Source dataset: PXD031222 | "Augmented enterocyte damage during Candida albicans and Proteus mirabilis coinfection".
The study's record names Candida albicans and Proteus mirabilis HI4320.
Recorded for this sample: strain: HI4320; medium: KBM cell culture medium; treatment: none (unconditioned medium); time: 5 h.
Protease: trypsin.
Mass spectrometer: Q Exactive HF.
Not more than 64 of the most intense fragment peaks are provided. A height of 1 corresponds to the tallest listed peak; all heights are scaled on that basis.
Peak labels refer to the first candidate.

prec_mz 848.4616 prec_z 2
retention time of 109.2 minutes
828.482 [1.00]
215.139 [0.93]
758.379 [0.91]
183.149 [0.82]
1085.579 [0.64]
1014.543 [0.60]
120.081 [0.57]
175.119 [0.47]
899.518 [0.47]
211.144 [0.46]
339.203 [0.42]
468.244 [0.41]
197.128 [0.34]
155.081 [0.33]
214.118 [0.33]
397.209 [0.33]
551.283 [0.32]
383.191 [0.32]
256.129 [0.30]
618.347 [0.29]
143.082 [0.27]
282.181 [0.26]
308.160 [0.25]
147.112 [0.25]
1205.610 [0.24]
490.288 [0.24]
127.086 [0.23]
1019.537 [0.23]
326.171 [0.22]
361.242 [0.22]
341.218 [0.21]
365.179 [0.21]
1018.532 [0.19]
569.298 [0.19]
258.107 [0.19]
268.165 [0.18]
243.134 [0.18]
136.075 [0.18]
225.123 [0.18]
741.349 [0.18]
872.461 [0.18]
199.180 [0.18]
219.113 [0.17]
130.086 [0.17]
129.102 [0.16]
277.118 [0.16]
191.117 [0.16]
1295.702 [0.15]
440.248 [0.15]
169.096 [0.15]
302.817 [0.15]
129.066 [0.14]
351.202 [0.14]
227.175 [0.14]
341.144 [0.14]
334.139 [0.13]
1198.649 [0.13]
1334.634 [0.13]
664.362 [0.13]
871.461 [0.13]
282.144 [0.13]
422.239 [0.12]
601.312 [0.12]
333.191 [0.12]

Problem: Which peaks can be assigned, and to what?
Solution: y1 +K at 147.112; y3 +TI at 361.242; y4 +E at 490.288; y5 +Q at 618.347; y7 +PI at 828.482; y8 +A at 899.518; y9 +D at 1014.543; y10 +A at 1085.579; y11 +L at 1198.649; y12 +P at 1295.702; b2 +EI at 243.134; y1-H2O at 129.102; y1-NH3 at 130.086; y5-NH3 at 601.312; b2-H2O at 225.123; b3-H2O at 326.171; b4-H2O at 383.191; b7-H2O at 664.362; a2 at 215.139; internal TGP at 256.129; internal ADA at 258.107; internal GPL at 268.165; internal PLA at 282.181; internal PIQ at 339.203; internal PLAD at 397.209; internal PIQE at 468.244

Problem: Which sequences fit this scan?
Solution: EITGPLADAPIQETIK (confidence 99%)
Apparently also in the isolation window: AAAFEGEFIPGSNIDR (2+, m/z 847.41): b2 at 143.082; y1 at 175.119; b3 at 214.118; y7 at 758.379; y8 at 871.461; y9 at 1018.532